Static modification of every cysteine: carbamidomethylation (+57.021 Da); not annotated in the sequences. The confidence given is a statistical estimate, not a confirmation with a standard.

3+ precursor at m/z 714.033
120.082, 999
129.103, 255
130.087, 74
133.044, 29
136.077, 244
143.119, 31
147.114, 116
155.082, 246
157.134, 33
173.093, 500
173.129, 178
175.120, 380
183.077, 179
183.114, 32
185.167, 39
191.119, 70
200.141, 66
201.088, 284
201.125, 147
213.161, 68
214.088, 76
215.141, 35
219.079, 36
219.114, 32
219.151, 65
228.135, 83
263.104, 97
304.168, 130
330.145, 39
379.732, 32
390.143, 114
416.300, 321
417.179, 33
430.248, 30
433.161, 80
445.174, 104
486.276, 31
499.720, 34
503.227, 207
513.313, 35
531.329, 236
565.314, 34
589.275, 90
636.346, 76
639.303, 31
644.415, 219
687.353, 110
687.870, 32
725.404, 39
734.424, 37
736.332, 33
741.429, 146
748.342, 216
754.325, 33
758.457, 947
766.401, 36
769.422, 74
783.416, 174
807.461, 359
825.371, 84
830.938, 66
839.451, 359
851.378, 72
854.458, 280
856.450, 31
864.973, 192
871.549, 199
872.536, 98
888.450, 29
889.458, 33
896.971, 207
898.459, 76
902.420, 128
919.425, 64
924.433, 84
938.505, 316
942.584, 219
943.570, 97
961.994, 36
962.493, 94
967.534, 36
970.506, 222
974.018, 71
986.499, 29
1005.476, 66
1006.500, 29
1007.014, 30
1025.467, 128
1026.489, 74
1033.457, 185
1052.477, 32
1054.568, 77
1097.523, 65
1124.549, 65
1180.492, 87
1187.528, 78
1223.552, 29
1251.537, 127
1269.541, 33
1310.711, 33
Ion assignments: y1 175.120, y3 416.300, y4 531.329, y5 644.415, y6 758.457, y6²⁺ 379.732, y7 871.549, y8 942.584, y12²⁺ 687.870, y14²⁺ 839.451, y15²⁺ 896.971, y16²⁺ 970.506, b2 201.088, b11 1269.541, y3-NH3²⁺ 200.141, y4-H2O 513.313, y6-NH3 741.429, y14-CH4SO²⁺ 807.461, y14-NH3²⁺ 830.938, y15-CH4SO²⁺ 864.973, y15-NH3²⁺ 888.450, y16-CH4SO²⁺ 938.505, y16-NH3²⁺ 961.994, b2-H2O 183.077, b3-H2O 330.145, b4-H2O 445.174, b6-H2O 748.342, b8-H2O 902.420, b9-H2O 1033.457, b10-H2O 1180.492, b11-H2O 1251.537, a2 173.093, internal PG 155.082, internal AF-CO 191.119, internal M[Oxidation]A 219.079, internal AF 219.114, internal IN 228.135, internal FD 263.104, internal PGMM[Oxidation] 433.161, immonium F 120.082
Potential peptides:
* EAFDFRPGMM[Oxidation]AINLDLKR (prob. 80%)
* EAFDFRPGM[Oxidation]MAINLDLKR (prob. 20%)
The site of the modification is ambiguous.
Precursor neutral mass: 2139.077 Da

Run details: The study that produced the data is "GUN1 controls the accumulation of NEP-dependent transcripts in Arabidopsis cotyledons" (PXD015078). Sample: Arabidopsis thaliana. Soluble proteins from ground 6 DAS seedlings in HEPES buffer, short SDS-PAGE, in-gel trypsin digestion; nanoLC on a 40 cm C18 column, 60 min gradient, Q Exactive HF DDA (top 30). The sample: strain: Col-0; genotype: wild type; material: seedlings (cotyledons); treatment: lincomycin; time: 6 days after sowing; extract: soluble protein fraction. Protease: trypsin.